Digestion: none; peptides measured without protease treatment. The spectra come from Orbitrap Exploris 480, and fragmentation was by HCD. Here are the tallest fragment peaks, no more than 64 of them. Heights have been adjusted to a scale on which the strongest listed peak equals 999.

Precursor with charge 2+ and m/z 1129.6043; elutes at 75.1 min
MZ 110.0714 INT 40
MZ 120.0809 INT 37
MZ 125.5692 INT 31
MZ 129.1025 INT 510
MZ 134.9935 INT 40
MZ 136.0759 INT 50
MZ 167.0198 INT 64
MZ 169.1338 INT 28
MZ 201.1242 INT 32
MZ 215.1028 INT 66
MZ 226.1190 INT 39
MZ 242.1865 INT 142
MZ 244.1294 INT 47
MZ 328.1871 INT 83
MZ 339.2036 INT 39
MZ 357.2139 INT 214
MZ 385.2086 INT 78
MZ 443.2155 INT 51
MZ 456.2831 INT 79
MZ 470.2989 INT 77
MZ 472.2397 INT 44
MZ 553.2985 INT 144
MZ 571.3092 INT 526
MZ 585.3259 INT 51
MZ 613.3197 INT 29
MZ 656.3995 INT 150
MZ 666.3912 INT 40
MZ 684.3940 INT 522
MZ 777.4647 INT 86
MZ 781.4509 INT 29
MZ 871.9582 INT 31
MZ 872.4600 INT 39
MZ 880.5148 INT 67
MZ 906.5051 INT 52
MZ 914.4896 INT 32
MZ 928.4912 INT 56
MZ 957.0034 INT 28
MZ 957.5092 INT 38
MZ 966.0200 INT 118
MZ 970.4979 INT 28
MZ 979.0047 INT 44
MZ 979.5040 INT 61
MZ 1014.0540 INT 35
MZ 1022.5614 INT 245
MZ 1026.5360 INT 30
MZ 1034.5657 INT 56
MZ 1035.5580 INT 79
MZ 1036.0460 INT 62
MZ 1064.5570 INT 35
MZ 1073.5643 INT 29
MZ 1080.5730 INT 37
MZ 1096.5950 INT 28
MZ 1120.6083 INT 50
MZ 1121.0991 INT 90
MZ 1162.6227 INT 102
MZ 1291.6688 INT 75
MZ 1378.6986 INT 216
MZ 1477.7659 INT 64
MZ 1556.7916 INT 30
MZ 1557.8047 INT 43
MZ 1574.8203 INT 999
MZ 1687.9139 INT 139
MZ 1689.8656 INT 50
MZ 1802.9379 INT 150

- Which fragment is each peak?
  1574.82 = y14+, 571.31 = b5+, 684.39 = b6+, 1022.56 = y18++, 1378.70 = y12+, 357.21 = internal DIK, 1802.94 = y16+, 656.40 = a6+, 553.30 = b5-H2O+, 242.19 = internal IK, 1687.91 = y15+, 966.02 = y17++, 1162.62 = y10+, 1121.10 = parent-NH3++, 777.46 = y7+, 328.19 = b3+, 1035.56 = b18++, 456.28 = b4+, 470.30 = internal IKDL, 1291.67 = y11+, 880.51 = b8+, 215.10 = b2+, 1477.77 = y13+, 979.50 = b17++ isotope, 928.49 = b16++, 1034.57 = y9+, 906.51 = y8+, 1120.61 = parent-H2O++, 244.13 = internal KD, 979.00 = b17++, 472.24 = internal DIKD, 1557.80 = y14-NH3+, 666.39 = b6-H2O+, 957.51 = y17-NH3++, 120.08 = imm. F, 1014.05 = y18-NH3++, 1026.54 = b18-H2O++, 781.45 = b7+, 970.50 = b17-NH3++, 957.00 = y17-H2O++, 1096.60 = b10+

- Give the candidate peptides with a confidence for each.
  VDIKDLPVSEQQERAFTLGL
Posterior probability: 99%

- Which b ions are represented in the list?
  b2, b3, b4, b5, b6, b7, b8, b10, b16, b17 and b18.